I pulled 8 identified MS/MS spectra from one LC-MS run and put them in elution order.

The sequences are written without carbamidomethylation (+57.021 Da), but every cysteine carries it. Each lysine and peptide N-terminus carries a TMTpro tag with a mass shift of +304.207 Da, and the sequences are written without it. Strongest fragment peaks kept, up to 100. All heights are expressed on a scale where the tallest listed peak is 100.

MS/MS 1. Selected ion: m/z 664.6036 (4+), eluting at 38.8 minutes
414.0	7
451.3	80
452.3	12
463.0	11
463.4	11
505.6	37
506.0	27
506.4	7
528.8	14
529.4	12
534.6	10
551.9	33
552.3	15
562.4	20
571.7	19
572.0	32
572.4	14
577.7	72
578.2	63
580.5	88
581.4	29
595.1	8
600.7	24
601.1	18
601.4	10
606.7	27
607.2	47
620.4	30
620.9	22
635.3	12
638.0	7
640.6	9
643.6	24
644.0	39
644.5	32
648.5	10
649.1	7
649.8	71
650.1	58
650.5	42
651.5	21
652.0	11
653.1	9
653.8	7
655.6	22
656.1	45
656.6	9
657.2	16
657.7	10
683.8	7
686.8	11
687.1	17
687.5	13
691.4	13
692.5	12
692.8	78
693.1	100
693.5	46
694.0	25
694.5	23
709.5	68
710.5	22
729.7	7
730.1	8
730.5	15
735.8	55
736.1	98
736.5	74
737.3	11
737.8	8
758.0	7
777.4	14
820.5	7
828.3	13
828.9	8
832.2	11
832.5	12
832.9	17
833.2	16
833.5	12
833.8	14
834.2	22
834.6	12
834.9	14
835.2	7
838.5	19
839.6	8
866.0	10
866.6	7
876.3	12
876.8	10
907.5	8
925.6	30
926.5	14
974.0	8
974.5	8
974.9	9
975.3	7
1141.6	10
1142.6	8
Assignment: KNNHHFQSESEEEK
Match confidence: confident, 99%
Precursor neutral mass: 2654.385 Da
Marked peaks:
m/z 451.3: y1
m/z 580.5: y2
m/z 709.5: y3
m/z 838.5: y4
m/z 925.6: y5
m/z 1141.6: y7
m/z 635.3: y8++
m/z 777.4: y10++
m/z 551.9: b4++
m/z 620.4: b5++
m/z 758.0: b7++
m/z 866.0: b9++
m/z 974.0: b11++
m/z 650.1: b11+++
m/z 693.1: b12+++
m/z 736.1: b13+++
m/z 820.5: y4-H2O
m/z 907.5: y5-H2O
m/z 562.4: y2-H2O or y7-H2O++
m/z 452.3: y1 iso1
m/z 581.4: y2 iso1
m/z 710.5: y3 iso1
m/z 839.6: y4 iso1
m/z 926.5: y5 iso1
m/z 1142.6: y7 iso1

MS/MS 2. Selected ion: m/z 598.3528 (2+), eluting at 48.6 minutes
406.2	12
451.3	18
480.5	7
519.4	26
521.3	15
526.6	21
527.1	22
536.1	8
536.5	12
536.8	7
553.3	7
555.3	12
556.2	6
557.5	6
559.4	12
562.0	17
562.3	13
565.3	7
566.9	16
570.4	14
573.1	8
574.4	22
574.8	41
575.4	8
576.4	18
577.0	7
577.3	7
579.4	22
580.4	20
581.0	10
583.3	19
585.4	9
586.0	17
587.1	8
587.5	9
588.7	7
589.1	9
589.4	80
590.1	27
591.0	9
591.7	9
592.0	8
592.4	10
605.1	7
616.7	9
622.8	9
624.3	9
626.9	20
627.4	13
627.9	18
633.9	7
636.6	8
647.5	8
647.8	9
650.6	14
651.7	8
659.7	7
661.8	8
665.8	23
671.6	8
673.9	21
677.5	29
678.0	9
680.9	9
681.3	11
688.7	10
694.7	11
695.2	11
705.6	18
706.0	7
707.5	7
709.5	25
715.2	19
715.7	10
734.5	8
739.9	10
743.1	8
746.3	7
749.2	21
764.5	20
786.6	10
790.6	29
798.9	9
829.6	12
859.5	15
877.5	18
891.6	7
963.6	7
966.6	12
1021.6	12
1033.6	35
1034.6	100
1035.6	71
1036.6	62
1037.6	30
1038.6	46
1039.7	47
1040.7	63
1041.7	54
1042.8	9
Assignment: TISASLGSR
Match confidence: fairly confident, 90%
Precursor neutral mass: 1194.691 Da
Marked peaks:
m/z 790.6: y8
m/z 764.5: b5
m/z 877.5: b6
m/z 1021.6: b8
m/z 859.5: b6-H2O
m/z 519.4: y5 or b2
m/z 677.5: b4 or y7
m/z 589.4: p-H2O++

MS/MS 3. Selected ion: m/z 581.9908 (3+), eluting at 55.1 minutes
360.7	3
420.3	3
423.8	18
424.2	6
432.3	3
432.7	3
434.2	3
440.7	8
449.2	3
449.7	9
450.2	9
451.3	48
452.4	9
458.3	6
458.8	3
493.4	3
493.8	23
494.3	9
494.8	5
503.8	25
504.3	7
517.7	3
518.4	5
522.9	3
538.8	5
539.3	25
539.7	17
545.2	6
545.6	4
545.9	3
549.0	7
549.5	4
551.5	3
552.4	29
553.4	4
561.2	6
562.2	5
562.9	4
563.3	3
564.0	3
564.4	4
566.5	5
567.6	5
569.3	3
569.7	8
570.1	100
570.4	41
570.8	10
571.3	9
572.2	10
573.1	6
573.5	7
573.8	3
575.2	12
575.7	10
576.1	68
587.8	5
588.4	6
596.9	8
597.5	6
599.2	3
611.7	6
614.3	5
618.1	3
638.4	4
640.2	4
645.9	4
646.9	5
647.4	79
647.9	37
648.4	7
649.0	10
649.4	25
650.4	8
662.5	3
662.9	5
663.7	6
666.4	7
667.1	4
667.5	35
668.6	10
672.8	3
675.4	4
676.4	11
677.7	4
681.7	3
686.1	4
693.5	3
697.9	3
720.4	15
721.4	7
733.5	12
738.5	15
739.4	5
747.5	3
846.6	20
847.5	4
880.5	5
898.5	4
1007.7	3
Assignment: NVGTGLCADTK
Match confidence: confident, 99%
Precursor neutral mass: 1742.951 Da
Marked peaks:
m/z 451.3: y1
m/z 552.4: y2
m/z 667.5: y3
m/z 738.5: y4
m/z 898.5: y5
m/z 449.7: y5++
m/z 518.4: b2
m/z 676.4: b4
m/z 733.5: b5
m/z 846.6: b6
m/z 423.8: b6++
m/z 503.8: b7++
m/z 539.3: b8++
m/z 647.4: b10++
m/z 649.4: y3-H2O
m/z 720.4: y4-H2O
m/z 576.1: p-H2O+++
m/z 452.4: y1 iso1
m/z 553.4: y2 iso1
m/z 668.6: y3 iso1
m/z 721.4: y4-H2O iso1
m/z 739.4: y4 iso1
m/z 847.5: b6 iso1

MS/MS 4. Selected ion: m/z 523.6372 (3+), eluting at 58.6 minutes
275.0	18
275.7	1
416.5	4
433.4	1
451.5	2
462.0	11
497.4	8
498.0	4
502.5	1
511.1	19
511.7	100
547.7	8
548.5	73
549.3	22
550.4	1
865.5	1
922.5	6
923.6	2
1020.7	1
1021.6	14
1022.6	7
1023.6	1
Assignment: SLEACGVPK
Match confidence: confident, 99%
Precursor neutral mass: 1567.890 Da
Marked peaks:
m/z 548.5: y2
m/z 275.0: y2++
m/z 865.5: b5
m/z 922.5: b6
m/z 462.0: b6++
m/z 1021.6: b7
m/z 511.7: b7++
m/z 549.3: y2 iso1
m/z 923.6: b6 iso1
m/z 1022.6: b7 iso1

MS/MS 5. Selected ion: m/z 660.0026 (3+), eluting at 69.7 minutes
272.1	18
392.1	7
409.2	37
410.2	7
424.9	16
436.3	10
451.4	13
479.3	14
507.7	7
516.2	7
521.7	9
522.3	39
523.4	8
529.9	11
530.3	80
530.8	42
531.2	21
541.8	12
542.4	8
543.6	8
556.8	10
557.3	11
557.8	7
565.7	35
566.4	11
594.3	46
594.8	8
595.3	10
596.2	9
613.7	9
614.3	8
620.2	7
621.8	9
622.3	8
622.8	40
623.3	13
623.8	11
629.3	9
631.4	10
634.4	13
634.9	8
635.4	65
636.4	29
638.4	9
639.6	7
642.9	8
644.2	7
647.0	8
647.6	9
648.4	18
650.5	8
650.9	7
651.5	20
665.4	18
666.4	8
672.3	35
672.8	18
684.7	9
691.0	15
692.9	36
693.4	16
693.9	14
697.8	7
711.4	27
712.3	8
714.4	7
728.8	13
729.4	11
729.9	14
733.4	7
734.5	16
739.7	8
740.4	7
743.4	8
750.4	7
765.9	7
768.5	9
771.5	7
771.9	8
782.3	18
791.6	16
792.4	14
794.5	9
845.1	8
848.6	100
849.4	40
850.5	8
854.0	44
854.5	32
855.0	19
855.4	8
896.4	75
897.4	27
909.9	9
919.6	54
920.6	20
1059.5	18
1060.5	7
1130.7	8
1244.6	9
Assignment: MCDANYAGGVLLHPR
Match confidence: confident, 99%
Precursor neutral mass: 1976.986 Da
Marked peaks:
m/z 272.1: y2
m/z 409.2: y3
m/z 522.3: y4
m/z 635.4: y5
m/z 734.5: y6
m/z 791.6: y7
m/z 848.6: y8
m/z 424.9: y8++
m/z 919.6: y9
m/z 541.8: y10++
m/z 634.4: y12++
m/z 771.9: y14++
m/z 436.3: b1
m/z 711.4: b3
m/z 782.3: b4
m/z 896.4: b5
m/z 1059.5: b6
m/z 530.3: b6++
m/z 565.7: b7++
m/z 594.3: b8++
m/z 1244.6: b9
m/z 622.8: b9++
m/z 672.3: b10++
m/z 728.8: b11++
m/z 854.0: b13++
m/z 556.8: b7-H2O++
m/z 845.1: b13-H2O++
m/z 410.2: y3 iso1
m/z 523.4: y4 iso1
m/z 636.4: y5 iso1
m/z 712.3: b3 iso1
m/z 849.4: y8 iso1
m/z 897.4: b5 iso1
m/z 920.6: y9 iso1
m/z 1060.5: b6 iso1

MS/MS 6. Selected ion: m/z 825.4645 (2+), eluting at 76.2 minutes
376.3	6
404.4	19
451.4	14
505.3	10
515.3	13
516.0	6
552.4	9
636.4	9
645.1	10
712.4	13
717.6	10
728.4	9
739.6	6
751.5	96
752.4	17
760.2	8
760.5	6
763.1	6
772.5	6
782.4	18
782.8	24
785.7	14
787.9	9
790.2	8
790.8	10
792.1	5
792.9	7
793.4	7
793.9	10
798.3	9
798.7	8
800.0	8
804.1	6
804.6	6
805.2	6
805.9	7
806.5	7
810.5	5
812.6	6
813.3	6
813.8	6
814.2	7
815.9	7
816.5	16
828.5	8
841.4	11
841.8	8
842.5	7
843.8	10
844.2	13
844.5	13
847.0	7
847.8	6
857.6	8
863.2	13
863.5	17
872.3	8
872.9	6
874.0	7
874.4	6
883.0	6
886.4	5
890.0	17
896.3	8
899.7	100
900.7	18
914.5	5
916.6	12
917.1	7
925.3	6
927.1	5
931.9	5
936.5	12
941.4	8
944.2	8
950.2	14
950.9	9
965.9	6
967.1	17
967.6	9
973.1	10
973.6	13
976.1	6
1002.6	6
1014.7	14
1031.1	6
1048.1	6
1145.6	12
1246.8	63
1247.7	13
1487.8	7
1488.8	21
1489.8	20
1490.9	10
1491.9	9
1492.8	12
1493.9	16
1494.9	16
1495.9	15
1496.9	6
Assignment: VTMDAPVSSVALR
Match confidence: fairly confident, 90%
From protein: Regucalcin (RGN, F7CQV0) | Precursor neutral mass: 1648.914 Da
Marked peaks:
m/z 828.5: y8
m/z 899.7: y9
m/z 1014.7: y10
m/z 1145.6: y11
m/z 1246.8: y12
m/z 404.4: b1
m/z 505.3: b2
m/z 636.4: b3
m/z 751.5: b4
m/z 804.6: b5-H2O
m/z 816.5: p-H2O++
m/z 752.4: b4 iso1
m/z 900.7: y9 iso1
m/z 1247.7: y12 iso1

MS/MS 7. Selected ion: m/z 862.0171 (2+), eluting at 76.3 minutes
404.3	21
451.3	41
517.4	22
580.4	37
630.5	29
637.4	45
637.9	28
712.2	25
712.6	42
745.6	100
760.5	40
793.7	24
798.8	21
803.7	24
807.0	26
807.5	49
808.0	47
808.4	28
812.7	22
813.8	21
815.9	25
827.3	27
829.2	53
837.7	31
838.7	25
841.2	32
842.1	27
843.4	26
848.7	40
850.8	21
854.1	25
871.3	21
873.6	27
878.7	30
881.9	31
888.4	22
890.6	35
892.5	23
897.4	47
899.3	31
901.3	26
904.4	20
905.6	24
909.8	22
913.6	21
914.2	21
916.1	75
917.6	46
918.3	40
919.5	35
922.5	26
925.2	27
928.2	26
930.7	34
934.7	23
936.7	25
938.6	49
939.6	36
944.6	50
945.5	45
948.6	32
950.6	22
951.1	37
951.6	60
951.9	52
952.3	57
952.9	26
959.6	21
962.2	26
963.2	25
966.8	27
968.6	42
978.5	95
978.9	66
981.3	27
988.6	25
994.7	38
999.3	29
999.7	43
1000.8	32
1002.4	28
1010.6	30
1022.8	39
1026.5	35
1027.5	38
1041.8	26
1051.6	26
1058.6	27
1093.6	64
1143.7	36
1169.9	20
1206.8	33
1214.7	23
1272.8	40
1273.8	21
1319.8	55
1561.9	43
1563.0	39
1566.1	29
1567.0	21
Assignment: VILDGNNLEK
Match confidence: confident, 99%
From protein: Prostaglandin reductase 2 (PTGR2, G7MYM3) | Precursor neutral mass: 1722.020 Da
Marked peaks:
m/z 451.3: y1
m/z 580.4: y2
m/z 807.5: y4
m/z 978.5: y6
m/z 1093.6: y7
m/z 1206.8: y8
m/z 1319.8: y9
m/z 404.3: b1
m/z 517.4: b2
m/z 630.5: b3
m/z 745.6: b4
m/z 1143.7: b8
m/z 1272.8: b9
m/z 1273.8: b9 iso1

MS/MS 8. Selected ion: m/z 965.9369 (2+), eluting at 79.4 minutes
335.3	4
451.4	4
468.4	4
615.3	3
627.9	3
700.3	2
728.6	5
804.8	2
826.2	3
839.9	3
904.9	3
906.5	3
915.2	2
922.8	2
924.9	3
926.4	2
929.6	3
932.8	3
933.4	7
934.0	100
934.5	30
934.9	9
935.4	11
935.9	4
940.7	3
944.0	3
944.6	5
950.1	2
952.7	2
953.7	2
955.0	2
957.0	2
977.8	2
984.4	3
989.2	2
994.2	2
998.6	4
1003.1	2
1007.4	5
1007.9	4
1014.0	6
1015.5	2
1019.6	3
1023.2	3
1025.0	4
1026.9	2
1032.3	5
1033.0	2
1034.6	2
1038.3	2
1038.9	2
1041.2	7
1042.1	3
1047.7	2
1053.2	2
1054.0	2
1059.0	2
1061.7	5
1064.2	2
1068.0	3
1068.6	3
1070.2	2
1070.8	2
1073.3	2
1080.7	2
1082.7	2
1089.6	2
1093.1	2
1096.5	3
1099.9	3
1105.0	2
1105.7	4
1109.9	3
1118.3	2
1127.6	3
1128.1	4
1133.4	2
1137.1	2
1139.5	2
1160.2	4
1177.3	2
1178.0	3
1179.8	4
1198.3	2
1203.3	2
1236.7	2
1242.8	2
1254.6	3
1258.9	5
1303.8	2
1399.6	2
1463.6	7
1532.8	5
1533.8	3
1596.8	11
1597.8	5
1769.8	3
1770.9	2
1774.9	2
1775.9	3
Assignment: YFLTM[+15.9949]EMGSTDCR
Match confidence: fairly confident, 85%
Lower-ranked matches: YFLTMEM[+15.9949]GSTDCR, doubtful, 5%
Too few site-determining ions to place the modification firmly.
Precursor neutral mass: 1929.859 Da
Marked peaks (first sequence):
m/z 335.3: y2
m/z 1463.6: y12
m/z 468.4: b1
m/z 615.3: b2
m/z 728.6: b3
m/z 1105.7: b6
m/z 1236.7: b7
m/z 1596.8: b11
m/z 1597.8: b11 iso1

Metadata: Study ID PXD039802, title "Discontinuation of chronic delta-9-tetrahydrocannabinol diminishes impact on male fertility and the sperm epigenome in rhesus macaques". Sample origin: Macaca mulatta. Seminal fluid proteins digested on S-Trap micro with trypsin, labelled with TMTpro 18-plex in two plexes with pooled references; 2D reversed-phase fractionation (20 fractions), 140-min LC, Orbitrap Fusion SPS-MS3. Experimental condition: run type: fraction series; material: seminal fluid; mixed conditions: pre-THC, moderate THC, heavy THC and post-discontinuation samples plus pooled reference. Proteolytic enzyme: trypsin. Source instrument: Orbitrap Fusion. Fragments were measured at unit resolution, so match them within 0.5 m/z.